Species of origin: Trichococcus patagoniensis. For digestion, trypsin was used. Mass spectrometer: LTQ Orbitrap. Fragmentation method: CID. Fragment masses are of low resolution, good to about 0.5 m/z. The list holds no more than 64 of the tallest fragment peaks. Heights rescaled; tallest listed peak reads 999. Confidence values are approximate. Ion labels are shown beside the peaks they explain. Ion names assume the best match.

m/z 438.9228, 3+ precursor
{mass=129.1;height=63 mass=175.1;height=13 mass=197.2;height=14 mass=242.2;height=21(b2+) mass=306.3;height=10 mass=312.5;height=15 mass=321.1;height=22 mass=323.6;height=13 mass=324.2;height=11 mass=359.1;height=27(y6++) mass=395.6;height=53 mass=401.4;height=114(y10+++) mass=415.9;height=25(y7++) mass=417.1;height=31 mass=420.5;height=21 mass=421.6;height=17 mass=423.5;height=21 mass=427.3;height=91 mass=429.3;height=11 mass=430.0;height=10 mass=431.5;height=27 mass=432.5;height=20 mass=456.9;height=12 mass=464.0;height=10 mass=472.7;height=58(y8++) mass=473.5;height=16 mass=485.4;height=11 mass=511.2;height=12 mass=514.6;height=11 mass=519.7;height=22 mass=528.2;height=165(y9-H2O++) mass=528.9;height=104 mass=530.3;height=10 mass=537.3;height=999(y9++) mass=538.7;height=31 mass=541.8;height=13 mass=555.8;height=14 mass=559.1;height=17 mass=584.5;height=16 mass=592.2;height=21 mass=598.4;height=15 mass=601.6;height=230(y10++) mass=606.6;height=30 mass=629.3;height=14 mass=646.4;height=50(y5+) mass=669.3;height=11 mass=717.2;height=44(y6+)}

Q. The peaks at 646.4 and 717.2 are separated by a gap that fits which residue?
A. The peaks are 70.8 apart, matching alanine (A) with residue mass 71.0.

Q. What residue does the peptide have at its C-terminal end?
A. Arginine, R.

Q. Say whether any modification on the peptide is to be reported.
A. None to report.

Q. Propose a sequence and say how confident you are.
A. LKENIASQQKR
Probability: 99%

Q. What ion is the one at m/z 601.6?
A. m/z 601.6 is labelled y10++, which refers to the last 10 residues (KENIASQQKR), charge 2+.